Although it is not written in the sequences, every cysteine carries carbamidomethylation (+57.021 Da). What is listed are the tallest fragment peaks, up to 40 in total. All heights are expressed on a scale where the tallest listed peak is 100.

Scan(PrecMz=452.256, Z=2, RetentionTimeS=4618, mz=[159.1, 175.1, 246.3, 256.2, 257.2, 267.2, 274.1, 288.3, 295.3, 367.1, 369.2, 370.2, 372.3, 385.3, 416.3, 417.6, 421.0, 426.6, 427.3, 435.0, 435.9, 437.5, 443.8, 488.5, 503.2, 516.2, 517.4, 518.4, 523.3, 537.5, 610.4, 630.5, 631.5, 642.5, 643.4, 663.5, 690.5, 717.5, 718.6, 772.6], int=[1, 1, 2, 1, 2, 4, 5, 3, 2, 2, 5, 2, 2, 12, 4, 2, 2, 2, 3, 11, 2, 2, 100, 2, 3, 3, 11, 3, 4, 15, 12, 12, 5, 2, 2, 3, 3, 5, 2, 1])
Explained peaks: y1 175.1 | y2 288.3 | y3 416.3 | y4 517.4 | y5 630.5 | y6 717.5 | b2 274.1 | b3-H2O 369.2 | b3-H2O M+1 370.2 | y4 M+1 518.4 | y5 M+1 631.5 | y6 M+1 718.6
First choice: WSITQLR (confidence 50%); or WSITQIR (confidence 50%)
Precursor neutral mass: 902.497 Da

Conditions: Sample species: Staphylococcus aureus subsp. aureus str. Newman. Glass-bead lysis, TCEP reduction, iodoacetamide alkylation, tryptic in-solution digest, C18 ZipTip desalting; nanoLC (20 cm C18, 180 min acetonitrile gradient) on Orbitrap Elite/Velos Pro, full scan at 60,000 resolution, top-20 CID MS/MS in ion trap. The proteins were cleaved with trypsin. MS/MS fragmentation: CID. The fragment scans are low resolution (about ±0.5 m/z).